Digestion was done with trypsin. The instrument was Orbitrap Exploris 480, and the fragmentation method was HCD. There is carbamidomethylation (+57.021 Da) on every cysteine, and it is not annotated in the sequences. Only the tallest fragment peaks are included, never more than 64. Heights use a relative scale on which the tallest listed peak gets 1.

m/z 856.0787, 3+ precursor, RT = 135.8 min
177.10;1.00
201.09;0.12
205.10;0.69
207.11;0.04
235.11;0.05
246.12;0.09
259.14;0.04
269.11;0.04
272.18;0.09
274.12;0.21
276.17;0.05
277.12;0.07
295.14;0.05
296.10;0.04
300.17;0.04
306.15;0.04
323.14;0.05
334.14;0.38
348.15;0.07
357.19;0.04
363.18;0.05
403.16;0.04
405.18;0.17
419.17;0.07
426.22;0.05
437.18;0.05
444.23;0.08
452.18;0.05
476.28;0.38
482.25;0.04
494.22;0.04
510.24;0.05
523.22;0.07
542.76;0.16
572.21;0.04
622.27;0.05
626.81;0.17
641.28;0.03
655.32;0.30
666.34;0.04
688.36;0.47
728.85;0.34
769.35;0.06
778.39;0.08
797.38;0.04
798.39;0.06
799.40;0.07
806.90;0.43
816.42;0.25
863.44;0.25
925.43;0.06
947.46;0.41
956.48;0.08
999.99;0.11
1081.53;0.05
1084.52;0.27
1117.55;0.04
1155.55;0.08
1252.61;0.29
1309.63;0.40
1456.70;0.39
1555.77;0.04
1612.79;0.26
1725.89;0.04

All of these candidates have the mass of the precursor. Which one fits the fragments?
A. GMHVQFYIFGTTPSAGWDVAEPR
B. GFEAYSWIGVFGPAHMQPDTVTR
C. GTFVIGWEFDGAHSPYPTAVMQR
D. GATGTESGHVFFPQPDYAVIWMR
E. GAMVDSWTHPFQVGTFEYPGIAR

Candidate B.

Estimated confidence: confident, 99%
Fragment ions:
| m/z | ion |
|---|---|
| 177.10 | a2 |
| 201.09 | internal EA |
| 205.10 | b2 |
| 207.11 | internal AY-CO |
| 235.11 | internal AY |
| 246.12 | internal SW-CO |
| 259.14 | y2-NH3 |
| 269.11 | internal HM |
| 272.18 | internal WI-CO |
| 274.12 | internal SW |
| 276.17 | y2 |
| 277.12 | internal FE |
| 300.17 | internal WI |
| 334.14 | b3 |
| 348.15 | internal FEA |
| 357.19 | internal WIG |
| 363.18 | internal GPAH |
| 405.18 | b4 |
| 419.17 | internal YSW-H2O |
| 437.18 | internal YSW |
| 444.23 | internal SWIG |
| 476.28 | y4 |
| 494.22 | internal HMQP |
| 542.76 | y9++ |
| 626.81 | y11++ |
| 655.32 | y12++ |
| 688.36 | y6 |
| 728.85 | y13++ |
| 778.39 | y14++ |
| 798.39 | y15-NH3++ |
| 799.40 | y7-NH3 |
| 806.90 | y15++ |
| 816.42 | y7 |
| 863.44 | y16++ |
| 947.46 | y8 |
| 956.48 | y17++ |
| 999.99 | y18++ |
| 1081.53 | y19++ |
| 1084.52 | y9 |
| 1155.55 | y10 |
| 1252.61 | y11 |
| 1309.63 | y12 |
| 1456.70 | y13 |
| 1555.77 | y14 |
| 1612.79 | y15 |
| 1725.89 | y16 |